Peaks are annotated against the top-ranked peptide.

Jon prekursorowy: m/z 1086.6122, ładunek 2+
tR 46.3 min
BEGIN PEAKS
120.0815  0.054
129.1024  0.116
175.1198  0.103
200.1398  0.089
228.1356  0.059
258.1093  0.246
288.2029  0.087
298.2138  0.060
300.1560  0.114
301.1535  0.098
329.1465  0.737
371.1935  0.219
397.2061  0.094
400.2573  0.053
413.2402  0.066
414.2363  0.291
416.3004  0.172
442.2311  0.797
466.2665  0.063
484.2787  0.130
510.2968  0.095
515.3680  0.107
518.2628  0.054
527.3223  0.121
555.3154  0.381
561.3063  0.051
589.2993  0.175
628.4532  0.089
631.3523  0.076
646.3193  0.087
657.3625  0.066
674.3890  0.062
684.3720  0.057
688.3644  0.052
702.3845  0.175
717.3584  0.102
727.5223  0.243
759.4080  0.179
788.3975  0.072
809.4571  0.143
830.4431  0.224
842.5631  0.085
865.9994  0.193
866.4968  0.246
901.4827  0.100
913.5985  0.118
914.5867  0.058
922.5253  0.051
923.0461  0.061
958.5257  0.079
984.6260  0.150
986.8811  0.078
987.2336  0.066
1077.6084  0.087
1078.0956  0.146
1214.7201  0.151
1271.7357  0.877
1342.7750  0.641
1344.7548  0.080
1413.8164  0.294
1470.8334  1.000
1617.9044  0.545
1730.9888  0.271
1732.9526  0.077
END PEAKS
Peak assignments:
175.1198 → y_1
288.2029 → y_2
416.3004 → y_3
515.3680 → y_4
628.4532 → y_5
727.5223 → y_6
984.6260 → y_9
1214.7201 → y_11
1271.7357 → y_12
1342.7750 → y_13
1413.8164 → y_14
1470.8334 → y_15
1617.9044 → y_16
809.4571 → y_16^2
1730.9888 → y_17
865.9994 → y_17^2
258.1093 → b_3
329.1465 → b_4
442.2311 → b_5
555.3154 → b_6
702.3845 → b_7
759.4080 → b_8
830.4431 → b_9
901.4827 → b_10
684.3720 → b_7-H2O
301.1535 → a_4
414.2363 → a_5
527.3223 → a_6
674.3890 → a_7
1077.6084 → prec-H2O^2
1078.0956 → prec-NH3^2
298.2138 → int AIL
300.1560 → int DAI
371.1935 → int ADAI
413.2402 → int DAIL
120.0815 → imm. F
866.4968 → y_17^2+i
Likeliest peptide: AADAILFGAAGETAADVIVKLR
Est. probability: 99%
Mods: none
Molecular formula: C97H162N26O30
Theoretical neutral mass: 2171.1950 Da
Precursor error: +6.8 ppm
Backbone bonds with an ion: 16 of 21
Species: Methanococcus maripaludis
Precursor neutral mass: 2171.210 Da

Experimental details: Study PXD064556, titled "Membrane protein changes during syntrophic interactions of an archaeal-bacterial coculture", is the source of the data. Organisms in this study: Nitratidesulfovibrio vulgaris str. Hildenborough and Methanococcus maripaludis S2. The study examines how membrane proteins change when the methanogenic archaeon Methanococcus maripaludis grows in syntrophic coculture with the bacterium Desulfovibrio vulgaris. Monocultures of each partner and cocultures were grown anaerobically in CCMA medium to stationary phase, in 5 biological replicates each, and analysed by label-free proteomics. The sample: treatment: monoculture; material: whole cells; medium: CCMA medium, anaerobic, 37 °C; time: stationary phase. enzyme=trypsin. How were the spectra acquired? On Orbitrap Exploris 480, using HCD.